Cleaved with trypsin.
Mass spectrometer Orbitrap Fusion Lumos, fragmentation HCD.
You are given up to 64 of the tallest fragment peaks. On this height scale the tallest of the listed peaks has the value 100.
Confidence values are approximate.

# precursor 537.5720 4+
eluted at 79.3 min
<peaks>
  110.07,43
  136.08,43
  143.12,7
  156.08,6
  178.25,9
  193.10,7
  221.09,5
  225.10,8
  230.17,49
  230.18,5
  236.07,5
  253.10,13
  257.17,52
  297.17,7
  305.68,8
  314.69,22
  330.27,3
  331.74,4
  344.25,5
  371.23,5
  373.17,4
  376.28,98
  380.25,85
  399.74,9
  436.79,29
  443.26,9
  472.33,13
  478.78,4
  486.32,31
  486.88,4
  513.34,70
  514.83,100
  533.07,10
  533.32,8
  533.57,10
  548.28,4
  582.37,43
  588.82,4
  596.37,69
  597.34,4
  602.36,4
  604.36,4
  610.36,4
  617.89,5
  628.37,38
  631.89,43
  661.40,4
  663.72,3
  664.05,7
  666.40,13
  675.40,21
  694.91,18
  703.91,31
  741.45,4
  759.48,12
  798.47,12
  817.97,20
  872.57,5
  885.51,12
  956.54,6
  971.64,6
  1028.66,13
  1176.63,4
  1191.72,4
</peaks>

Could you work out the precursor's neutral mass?
M = (m/z − 1.00728) × 4 = 2146.259 Da.

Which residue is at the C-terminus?
Residue: lysine (K).

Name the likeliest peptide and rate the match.
1. (+229.16)-K(+229.16)GDLVGYASGLDHK(+229.16), probability 99%

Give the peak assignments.
| m/z | ion |
|---|---|
| 110.07 | Imm-H |
| 136.08 | Imm-Y |
| 193.10 | internal GY-CO |
| 221.09 | internal GY |
| 225.10 | internal DH-CO |
| 230.17 | cleaved tag |
| 253.10 | internal DH |
| 257.17 | y2 2+ |
| 305.68 | y3-H2O 2+ |
| 314.69 | y3 2+ |
| 371.23 | y4 2+ |
| 373.17 | internal SGLD |
| 376.28 | y1 |
| 380.25 | b3 2+ |
| 399.74 | y5 2+ |
| 436.79 | b4 2+ |
| 443.26 | y6 2+ |
| 478.78 | y7 2+ |
| 486.32 | b5 2+ |
| 513.34 | y2 |
| 514.83 | b6 2+ |
| 533.07 | precursor-H2O 4+ |
| 533.32 | precursor-NH3 4+ |
| 533.57 | precursor-NH3 4+ isotope |
| 588.82 | y9 2+ |
| 596.37 | b7 2+ |
| 610.36 | y3-H2O |
| 628.37 | y3 |
| 631.89 | b8 2+ |
| 666.40 | b9-H2O 2+ |
| 675.40 | b9 2+ |
| 694.91 | b10-H2O 2+ |
| 703.91 | b10 2+ |
| 741.45 | y4 |
| 759.48 | b3 |
| 798.47 | y5 |
| 817.97 | b12 2+ |
| 872.57 | b4 |
| 885.51 | y6 |
| 956.54 | y7 |
| 971.64 | b5 |
| 1028.66 | b6 |
| 1176.63 | y9 |
| 1191.72 | b7 |

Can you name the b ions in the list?
b3, b4, b5, b6, b7, b8, b9, b10 and b12.

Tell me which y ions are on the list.
y1, y2, y3, y4, y5, y6, y7 and y9.

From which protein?
Methylated-DNA--protein-cysteine methyltransferase (Dhaf_1333, B8G271), residues 365 to 378.

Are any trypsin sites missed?
missed=1; after K1.